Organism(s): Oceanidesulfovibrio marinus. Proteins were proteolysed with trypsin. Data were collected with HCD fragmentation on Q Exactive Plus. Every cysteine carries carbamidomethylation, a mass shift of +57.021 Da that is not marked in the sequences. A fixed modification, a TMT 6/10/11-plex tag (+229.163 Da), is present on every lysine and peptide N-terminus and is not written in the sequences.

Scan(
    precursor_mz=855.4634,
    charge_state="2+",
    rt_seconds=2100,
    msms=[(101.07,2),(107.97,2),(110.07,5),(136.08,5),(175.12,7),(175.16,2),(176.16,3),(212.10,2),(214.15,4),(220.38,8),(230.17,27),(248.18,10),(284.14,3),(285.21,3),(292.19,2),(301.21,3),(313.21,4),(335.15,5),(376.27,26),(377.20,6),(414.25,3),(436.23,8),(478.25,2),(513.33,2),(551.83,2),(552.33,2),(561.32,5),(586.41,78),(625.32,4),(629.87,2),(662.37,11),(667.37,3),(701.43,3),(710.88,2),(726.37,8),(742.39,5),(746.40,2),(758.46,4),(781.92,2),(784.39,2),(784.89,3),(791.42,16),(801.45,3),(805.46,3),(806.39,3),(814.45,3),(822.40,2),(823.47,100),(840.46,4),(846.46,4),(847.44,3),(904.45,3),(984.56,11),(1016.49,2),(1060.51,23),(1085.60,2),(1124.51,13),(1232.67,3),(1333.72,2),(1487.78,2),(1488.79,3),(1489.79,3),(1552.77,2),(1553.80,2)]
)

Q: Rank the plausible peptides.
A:
1) M[Oxidation]TFTPEGDPIK	secure, 99%

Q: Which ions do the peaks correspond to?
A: 376.27 y1, 586.41 y3, 701.43 y4, 758.46 y5, 984.56 y7, 1085.60 y8, 1232.67 y9, 1333.72 y10, 667.37 y10(2+), 377.20 b1, 478.25 b2, 625.32 b3, 726.37 b4, 1124.51 b8, 414.25 b2-64, 561.32 b3-64, 662.37 b4-64, 1060.51 b8-64, 823.47 parent-64(2+), 846.46 parent-18(2+), 230.17 whole tag

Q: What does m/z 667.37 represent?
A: Peak at m/z 667.37, assigned y10(2+): the last 10 residues (TFTPEGDPIK), charge 2+.

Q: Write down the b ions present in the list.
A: b1, b2, b3, b4 and b8.

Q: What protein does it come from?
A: ABC transporter substrate-binding protein (DQK91_13695, A0A6P1ZF97), residues 354 to 364.

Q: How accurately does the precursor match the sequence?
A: The deviation from the calculated m/z of 855.4629 is +0.6 ppm.